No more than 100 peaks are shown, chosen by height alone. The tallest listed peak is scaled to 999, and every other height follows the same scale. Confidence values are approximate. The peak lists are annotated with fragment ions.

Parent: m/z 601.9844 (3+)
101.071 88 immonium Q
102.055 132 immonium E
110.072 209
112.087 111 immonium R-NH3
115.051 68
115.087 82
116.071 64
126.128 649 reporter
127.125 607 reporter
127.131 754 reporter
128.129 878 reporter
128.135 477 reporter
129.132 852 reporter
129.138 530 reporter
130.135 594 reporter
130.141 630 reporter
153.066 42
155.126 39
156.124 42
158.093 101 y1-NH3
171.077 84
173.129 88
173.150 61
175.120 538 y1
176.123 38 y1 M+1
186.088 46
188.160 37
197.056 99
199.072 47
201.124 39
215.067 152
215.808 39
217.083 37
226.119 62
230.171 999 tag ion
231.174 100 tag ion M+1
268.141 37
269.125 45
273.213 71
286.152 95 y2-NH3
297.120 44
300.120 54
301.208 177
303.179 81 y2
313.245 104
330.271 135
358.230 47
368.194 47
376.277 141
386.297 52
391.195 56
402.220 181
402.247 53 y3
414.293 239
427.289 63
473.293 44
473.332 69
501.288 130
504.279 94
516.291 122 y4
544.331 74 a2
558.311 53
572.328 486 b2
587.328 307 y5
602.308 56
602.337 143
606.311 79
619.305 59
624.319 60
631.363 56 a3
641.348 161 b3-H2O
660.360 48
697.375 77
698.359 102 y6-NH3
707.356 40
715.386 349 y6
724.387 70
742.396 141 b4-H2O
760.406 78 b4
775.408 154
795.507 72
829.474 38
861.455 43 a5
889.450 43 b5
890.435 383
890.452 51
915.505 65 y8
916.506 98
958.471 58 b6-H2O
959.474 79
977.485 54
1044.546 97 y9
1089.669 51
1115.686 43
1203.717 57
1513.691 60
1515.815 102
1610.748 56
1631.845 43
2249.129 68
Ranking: {"[TMT6plex]-NK[Succinyl]STESLQANVQR": "fairly high"}
PTMs: a TMT 6/10/11-plex tag on the N-terminus and succinylation on K2
Monoisotopic mass: 1802.9325 Da
Explained intensity: 67%
Cleavages seen: 9 of 12
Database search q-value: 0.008
Protein match: Large ribosomal subunit protein eL13 (RPL13, P26373)
Observed mass: 1802.931 Da
Order not shown by the fragments: N1-K2, S3-T4, S6-L7

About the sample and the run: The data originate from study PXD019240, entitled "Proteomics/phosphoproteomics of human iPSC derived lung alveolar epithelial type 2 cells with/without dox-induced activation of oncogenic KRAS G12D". Source organism: Homo sapiens. The sample: strain: iPSC line with NKX2-1 GFP and SFTPC tdTomato reporters; material: iPSC-derived alveolar epithelial type 2 cells; genotype: doxycycline-inducible KRAS G12D in AAVS1; extract: whole proteome; tmt mix: doxycycline vs vehicle. Proteolysis was carried out with trypsin. Acquisition instrument: Q Exactive HF-X. Multiply charged fragments may be listed at their singly charged m/z, since the data were charge-deconvoluted.